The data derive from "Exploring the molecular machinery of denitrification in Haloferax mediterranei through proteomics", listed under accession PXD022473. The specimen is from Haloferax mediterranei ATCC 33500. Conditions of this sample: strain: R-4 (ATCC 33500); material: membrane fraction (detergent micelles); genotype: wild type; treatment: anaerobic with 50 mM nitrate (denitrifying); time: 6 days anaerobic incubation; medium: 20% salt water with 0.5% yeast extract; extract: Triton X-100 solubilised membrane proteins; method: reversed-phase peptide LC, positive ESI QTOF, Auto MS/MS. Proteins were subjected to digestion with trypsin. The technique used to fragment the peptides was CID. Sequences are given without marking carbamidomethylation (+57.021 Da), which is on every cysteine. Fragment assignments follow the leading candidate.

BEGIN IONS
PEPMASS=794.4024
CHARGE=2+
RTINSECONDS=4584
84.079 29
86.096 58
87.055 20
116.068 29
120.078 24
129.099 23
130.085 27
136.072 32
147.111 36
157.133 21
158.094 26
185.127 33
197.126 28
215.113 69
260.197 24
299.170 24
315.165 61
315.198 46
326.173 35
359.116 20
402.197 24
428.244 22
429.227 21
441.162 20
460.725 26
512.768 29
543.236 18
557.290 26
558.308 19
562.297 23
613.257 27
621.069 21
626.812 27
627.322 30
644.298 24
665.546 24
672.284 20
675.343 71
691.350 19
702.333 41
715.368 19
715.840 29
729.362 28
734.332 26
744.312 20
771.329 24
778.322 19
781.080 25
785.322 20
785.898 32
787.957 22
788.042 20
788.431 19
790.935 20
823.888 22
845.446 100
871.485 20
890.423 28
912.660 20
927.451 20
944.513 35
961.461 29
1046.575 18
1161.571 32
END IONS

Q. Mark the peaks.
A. 147.111 [y1 +K]; 260.197 [y2 +L]; 675.343 [y5 +NDW]; 788.431 [y6 +I]; 845.446 [y7 +G]; 944.513 [y8 +V]; 702.333 [y12²⁺]; 185.127 [b2 +LA]; 299.170 [b3 +N]; 543.236 [b5 +ED]; 130.085 [y1-NH3]; 157.133 [a2]; 785.898 [precursor-NH3²⁺]; 359.116 [internal-NED]; 84.079 [K-NH3 immonium]; 86.096 [L/I immonium]; 87.055 [N immonium]

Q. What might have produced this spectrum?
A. LANEDTVGINDWLK [99%]

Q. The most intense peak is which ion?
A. m/z 845.446, ion y7, the last 7 residues (GINDWLK), charge 1+.